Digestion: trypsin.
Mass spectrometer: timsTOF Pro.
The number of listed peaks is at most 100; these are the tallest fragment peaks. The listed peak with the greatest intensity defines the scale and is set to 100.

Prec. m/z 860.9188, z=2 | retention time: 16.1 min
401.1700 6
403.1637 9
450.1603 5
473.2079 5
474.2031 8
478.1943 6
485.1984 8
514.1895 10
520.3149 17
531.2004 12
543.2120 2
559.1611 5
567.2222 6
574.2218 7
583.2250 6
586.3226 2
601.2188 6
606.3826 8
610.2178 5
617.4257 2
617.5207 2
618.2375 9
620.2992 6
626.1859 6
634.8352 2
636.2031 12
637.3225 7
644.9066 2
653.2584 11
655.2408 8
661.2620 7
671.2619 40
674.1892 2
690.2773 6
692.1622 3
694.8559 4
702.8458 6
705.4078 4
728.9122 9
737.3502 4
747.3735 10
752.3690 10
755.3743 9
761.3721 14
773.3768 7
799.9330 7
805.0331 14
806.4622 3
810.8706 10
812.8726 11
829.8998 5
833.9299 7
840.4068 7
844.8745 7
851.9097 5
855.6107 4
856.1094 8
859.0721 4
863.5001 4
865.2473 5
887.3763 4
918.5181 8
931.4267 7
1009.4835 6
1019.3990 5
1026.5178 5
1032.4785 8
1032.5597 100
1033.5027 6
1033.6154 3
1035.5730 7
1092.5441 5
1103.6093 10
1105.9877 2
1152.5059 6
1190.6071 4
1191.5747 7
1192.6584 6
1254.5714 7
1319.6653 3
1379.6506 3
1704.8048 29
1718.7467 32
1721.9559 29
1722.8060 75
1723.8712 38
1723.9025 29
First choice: AENSESAPETSVTASLK
Confidence: probable
Modified residues: none | Calculated monoisotopic mass: 1719.8163 Da | Precursor error: +3.9 ppm | Cleavages seen: 6 of 16 | Measured neutral mass: 1719.823 Da | Stretches of unproven order: A1-S4, P8-E9, S11-K17
Matched peaks: y7 at 705.4078; y8 at 806.4622; y10 at 1032.5597; y11 at 1103.6093; y12 at 1190.6071; y13 at 1319.6653; b5 at 531.2004; b6 at 618.2375; y14-H2O(2+) at 694.8559; y15-NH3(2+) at 752.3690; b6-NH3 at 601.2188; b7-H2O at 671.2619; precursor-H2O(2+) at 851.9097